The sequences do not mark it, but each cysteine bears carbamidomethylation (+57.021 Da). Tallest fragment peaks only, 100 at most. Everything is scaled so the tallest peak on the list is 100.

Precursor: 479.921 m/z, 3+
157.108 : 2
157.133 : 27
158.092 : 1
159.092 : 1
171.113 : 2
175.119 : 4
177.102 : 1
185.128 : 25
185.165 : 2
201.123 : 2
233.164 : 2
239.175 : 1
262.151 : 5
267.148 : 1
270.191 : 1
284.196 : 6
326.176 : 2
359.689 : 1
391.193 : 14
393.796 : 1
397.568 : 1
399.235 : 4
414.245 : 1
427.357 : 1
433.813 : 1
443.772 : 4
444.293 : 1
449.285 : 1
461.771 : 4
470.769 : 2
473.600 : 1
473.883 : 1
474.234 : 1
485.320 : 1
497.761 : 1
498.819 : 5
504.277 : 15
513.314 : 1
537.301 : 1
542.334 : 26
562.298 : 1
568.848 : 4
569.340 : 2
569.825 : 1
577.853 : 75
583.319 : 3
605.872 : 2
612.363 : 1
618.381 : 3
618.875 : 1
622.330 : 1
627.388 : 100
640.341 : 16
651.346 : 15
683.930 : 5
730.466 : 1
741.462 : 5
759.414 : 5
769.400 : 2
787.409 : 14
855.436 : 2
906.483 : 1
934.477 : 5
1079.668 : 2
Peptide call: RLEPSGFFLESR
Estimated confidence: secure, 99%
Competing matches: none found
Calculated mass: 1436.7412 Da
Explained intensity: 25%
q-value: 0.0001
Protein match: Myosin-B/C (O00936)
Location: 573-584
Residues the ladder does not order: R1-L2, P4-S5
Peak assignments: y1-H2O+ 157.11 | y1-NH3+ 158.09 | y1+ 175.12 | y2+ 262.15 | b2+ 270.19 | y5++ 326.18 | y3+ 391.19 | b3+ 399.24 | y4+ 504.28 | b5+ 583.32 | b6-H2O+ 622.33 | b6+ 640.34 | y5+ 651.35 | a7+ 759.41 | b7-H2O+ 769.40 | b7+ 787.41 | y7+ 855.44 | a8+ 906.48 | b8+ 934.48

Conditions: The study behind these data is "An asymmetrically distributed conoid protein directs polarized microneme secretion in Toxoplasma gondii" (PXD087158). Source species: Toxoplasma gondii ME49. Proximity-labelling proteomics in Toxoplasma gondii to map protein neighbourhoods of the inner conoid. CF5-TurboID samples were compared with cytosolic TurboID controls, and N- and C-terminal ICAT TurboID fusions were compared with matching controls, with two to three biological replicates each. Protease for the digest: trypsin.